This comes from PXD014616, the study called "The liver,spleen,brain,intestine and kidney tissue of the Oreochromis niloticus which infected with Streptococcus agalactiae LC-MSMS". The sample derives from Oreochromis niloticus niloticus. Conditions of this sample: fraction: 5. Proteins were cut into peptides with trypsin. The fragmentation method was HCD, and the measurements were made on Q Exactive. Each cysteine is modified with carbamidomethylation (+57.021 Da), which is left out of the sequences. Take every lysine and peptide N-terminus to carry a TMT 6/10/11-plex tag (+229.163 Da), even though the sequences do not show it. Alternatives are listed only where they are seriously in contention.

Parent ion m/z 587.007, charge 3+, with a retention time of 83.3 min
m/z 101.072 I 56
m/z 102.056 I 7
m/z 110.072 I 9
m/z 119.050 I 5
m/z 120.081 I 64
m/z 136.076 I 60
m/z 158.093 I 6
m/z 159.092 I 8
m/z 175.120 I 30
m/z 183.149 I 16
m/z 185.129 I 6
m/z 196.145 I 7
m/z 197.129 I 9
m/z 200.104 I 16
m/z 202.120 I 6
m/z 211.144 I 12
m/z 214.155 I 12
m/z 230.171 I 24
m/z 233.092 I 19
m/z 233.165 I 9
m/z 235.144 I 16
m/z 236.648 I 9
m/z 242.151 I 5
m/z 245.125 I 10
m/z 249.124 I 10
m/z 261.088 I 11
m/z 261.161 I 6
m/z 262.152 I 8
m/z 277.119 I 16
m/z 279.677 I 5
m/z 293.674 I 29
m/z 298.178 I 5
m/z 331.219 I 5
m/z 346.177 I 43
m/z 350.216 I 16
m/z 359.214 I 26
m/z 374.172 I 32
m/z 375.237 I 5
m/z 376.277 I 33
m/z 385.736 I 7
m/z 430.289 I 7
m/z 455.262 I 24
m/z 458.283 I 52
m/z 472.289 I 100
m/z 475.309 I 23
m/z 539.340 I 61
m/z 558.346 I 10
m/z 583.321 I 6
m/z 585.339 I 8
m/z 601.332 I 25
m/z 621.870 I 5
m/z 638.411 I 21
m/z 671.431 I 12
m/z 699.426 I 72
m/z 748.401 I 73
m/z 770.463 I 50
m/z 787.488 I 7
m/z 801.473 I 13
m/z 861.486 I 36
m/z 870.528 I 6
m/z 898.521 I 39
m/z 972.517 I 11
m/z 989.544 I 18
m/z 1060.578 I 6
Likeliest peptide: EVQLAQIFEPLSR (prob. 0.99)
Formula: C77[13C]4H132N19[15N]O23
Intensity explained: 69%
Cleavages seen: 11 of 12
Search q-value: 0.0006
Protein: PDS5 cohesin associated factor A (PDS5A, A0A669F7D6)
Position in protein: 744-756
Order not shown by the fragments: Q3-L4
Peak annotations: 472.289 = y4 | 748.401 = y6 | 699.426 = b4 | 120.081 = immonium F | 101.072 = immonium Q | 458.283 = b2 | 770.463 = b5 | 898.521 = b6 | 861.486 = y7 | 374.172 = int(FEP) | 175.120 = y1 | 359.214 = b1 | 601.332 = y5 | 455.262 = y4-NH3 | 230.171 = whole tag | 989.544 = y8 | 200.104 = int(AQ) | 183.149 = int(PL-CO) | 277.119 = int(FE) | 214.155 = int(QL-CO) | 671.431 = a4 | 211.144 = int(PL) | 972.517 = y8-NH3 | 558.346 = a3 | 245.125 = y2-NH3 | 249.124 = int(FE-CO) | 236.648 = y4++ | 233.165 = int(IF-CO) | 262.152 = y2 | 430.289 = a2 | 102.056 = immonium E | 158.093 = y1-NH3 | 1060.578 = y9 | 870.528 = a6 | 185.129 = int(LA) | 261.161 = int(IF) | 583.321 = y5-H2O | 331.219 = a1 | 298.178 = int(PLS) | 242.151 = int(QL) | 375.237 = y3